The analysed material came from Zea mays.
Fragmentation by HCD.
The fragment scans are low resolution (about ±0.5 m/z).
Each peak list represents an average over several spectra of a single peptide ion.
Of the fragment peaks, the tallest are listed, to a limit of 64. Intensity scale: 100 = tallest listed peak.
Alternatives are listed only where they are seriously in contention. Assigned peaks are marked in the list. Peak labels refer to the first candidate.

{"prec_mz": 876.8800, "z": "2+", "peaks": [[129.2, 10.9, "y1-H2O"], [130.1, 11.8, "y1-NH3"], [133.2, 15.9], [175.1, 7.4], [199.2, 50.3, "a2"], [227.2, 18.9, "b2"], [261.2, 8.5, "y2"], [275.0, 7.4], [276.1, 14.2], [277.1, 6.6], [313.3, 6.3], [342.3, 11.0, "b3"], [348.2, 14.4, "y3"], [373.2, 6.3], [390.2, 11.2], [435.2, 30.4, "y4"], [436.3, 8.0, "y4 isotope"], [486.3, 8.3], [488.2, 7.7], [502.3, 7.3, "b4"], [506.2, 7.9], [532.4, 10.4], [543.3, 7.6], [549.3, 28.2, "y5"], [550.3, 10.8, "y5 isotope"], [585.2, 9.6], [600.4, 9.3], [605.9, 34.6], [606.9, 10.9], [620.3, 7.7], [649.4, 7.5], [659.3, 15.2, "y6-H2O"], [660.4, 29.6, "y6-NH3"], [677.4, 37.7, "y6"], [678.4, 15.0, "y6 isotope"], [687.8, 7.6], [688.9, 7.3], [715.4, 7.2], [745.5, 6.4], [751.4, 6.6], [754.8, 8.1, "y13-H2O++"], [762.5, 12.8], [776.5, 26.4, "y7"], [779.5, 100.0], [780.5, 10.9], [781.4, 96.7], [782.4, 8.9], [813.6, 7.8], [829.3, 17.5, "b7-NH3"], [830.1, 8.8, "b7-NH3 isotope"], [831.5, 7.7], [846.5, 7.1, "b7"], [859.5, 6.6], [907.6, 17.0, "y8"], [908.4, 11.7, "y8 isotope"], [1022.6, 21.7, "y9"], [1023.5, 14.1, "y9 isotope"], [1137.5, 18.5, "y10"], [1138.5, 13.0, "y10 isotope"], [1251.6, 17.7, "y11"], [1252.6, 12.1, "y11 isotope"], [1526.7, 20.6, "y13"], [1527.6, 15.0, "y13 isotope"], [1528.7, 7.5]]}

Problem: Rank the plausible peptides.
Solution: {"ILDC(+57.02)NDDMVQNSSNK": "99%"}

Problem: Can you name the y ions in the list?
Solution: y2, y3, y4, y5, y6, y7, y8, y9, y10, y11 and y13.

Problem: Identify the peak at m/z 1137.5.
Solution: Peak m/z 1137.5 -> y10: the last 10 residues (DDMVQNSSNK), charge 1+.

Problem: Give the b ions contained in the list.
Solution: b2, b3, b4 and b7.